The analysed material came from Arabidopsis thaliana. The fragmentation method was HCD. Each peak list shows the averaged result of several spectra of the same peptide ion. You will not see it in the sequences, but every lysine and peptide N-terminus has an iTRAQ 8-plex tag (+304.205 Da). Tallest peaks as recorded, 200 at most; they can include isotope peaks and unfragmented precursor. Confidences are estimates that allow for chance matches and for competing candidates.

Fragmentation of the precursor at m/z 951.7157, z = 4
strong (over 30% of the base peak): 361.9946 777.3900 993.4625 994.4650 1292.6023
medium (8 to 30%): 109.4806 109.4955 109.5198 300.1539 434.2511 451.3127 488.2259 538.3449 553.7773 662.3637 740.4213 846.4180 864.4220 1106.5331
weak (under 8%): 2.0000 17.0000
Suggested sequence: EVEDSELADVAAVSAGNNDEIGNM[Oxidation]IAEAMSK - 0.85
Explained intensity: 70%; Taxon: Arabidopsis thaliana; Residues the ladder does not order: V2-E3, A8-D9, V10-E27, A28-M29
Peak annotations: 993.46 = b6, 994.47 = b6 isotope, 1292.60 = b9, 777.39 = b4, 538.34 = y2, 434.25 = b1, 662.36 = b3, 864.42 = b5, 300.15 = LAD internal, 451.31 = y1, 1106.53 = b7, 740.42 = y4, 846.42 = b5-H2O